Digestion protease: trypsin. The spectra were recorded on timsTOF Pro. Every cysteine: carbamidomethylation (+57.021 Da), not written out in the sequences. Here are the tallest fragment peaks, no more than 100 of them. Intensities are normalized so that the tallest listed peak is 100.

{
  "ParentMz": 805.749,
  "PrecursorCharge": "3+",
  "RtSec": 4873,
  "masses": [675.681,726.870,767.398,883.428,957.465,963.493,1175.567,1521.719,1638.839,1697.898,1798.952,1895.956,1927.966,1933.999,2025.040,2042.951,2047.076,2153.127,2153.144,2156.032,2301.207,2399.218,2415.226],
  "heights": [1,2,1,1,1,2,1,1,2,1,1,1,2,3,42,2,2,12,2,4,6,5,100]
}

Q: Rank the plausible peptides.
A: DFKPETGVRPLPDWASDMLLK
Assignment confidence: 99%

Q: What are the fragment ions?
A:
675.681 → y18^3
726.870 → b13^2
963.493 → y8
1175.567 → y10
1638.839 → b14
1697.898 → y15
1798.952 → y16
1927.966 → y17
2025.040 → y18
2042.951 → b18
2153.144 → y19
2156.032 → b19
2415.226 → prec